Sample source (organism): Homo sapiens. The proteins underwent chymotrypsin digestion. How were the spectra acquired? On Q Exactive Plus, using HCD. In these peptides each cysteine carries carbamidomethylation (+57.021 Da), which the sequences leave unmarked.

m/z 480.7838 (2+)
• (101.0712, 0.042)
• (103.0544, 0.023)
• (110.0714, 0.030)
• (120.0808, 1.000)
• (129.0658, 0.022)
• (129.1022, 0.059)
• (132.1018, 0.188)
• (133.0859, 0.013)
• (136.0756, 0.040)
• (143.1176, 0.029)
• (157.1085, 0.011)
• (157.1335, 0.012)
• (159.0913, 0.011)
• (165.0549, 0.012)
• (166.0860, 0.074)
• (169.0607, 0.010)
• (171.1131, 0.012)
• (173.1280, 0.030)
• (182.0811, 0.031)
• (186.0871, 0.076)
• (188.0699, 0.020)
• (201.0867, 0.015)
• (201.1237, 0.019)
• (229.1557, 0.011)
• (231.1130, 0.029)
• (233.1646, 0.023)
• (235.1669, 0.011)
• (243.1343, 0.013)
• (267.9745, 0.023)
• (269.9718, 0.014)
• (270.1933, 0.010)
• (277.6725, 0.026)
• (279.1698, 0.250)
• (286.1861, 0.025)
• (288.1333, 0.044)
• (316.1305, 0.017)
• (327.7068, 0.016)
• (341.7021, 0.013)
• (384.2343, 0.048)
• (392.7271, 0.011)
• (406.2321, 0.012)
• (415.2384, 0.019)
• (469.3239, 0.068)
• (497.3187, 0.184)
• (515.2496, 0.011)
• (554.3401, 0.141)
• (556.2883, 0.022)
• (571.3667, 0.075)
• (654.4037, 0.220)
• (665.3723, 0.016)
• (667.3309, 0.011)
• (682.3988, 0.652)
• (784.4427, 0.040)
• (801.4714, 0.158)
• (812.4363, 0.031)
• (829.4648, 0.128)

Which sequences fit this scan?
RLGGIGQFL, 99%

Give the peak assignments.
ion	m/z
immonium F	120.0808
b7	682.3988
y2	279.1698
a7	654.4037
y1	132.1018
b5	497.3187
a8	801.4714
b6	554.3401
b8	829.4648
int(GQ)	186.0871
a5	469.3239
b4	384.2343
immonium Q	101.0712
b8-NH3	812.4363
int(LG-CO)	143.1176
b6^2+	277.6725
b8^2+	415.2384
b7-NH3	665.3723
b7^2+	341.7021
b8-H2O^2+	406.2321
int(LG)	171.1131
b2	270.1933